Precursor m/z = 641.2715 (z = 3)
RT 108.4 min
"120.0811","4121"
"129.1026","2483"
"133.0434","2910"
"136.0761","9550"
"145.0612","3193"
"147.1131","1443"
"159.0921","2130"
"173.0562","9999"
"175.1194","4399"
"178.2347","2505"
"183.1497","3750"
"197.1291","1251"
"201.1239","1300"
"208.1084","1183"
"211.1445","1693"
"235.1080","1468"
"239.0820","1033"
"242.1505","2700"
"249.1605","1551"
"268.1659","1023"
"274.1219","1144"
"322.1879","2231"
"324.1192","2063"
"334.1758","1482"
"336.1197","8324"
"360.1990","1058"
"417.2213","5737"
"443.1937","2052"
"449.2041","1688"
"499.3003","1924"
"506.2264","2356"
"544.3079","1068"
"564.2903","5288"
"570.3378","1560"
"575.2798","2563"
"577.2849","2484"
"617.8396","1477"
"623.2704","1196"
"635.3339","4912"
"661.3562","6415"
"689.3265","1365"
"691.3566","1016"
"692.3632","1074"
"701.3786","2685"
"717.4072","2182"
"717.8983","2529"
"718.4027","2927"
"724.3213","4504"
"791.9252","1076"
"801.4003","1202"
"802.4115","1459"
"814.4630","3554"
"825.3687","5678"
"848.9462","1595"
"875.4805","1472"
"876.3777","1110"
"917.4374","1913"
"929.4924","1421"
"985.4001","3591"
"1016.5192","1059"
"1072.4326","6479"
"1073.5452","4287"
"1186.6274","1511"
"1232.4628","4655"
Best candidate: (+43.01)-EYLGAIC(+57.02)SC(+57.02)TC(+57.02)FGGQR [good, 90%]
Mods: carbamylation on the N-terminus, carbamidomethylation on C7, carbamidomethylation on C9 and carbamidomethylation on C11
Elemental formula: C78H120N24O27S3
Calculated monoisotopic mass: 1920.7917 Da
Mass error: +0.5 ppm
Share of listed intensity explained: 50%
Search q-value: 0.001
Taxon: Homo sapiens
Order not shown by the fragments: A5-I6, G14-Q15
Fragment annotation: 175.1194 -> y1, 360.1990 -> y3, 417.2213 -> y4, 564.2903 -> y5, 724.3213 -> y6, 825.3687 -> y7, 985.4001 -> y8, 1072.4326 -> y9, 1232.4628 -> y10, 173.0562 -> b1, 336.1197 -> b2, 449.2041 -> b3, 506.2264 -> b4, 145.0612 -> a1, 242.1505 -> LGA internal, 274.1219 -> IC(+57.02) internal, 334.1758 -> YLG internal, 120.0811 -> immonium F, 133.0434 -> immonium C(cam), 136.0761 -> immonium Y

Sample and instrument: The analysed material came from Homo sapiens. Sample details: material: nucleus pulposus; treatment: ex vivo explant culture with heavy arginine and lysine in hypoxia (1% oxygen); time: 7 days; medium: arginine- and lysine-free alpha-MEM with 10% dialysed FBS, Arg6 and Lys4. Peptides were produced with trypsin as the protease. Instrument and fragmentation method: Orbitrap Fusion Lumos, HCD.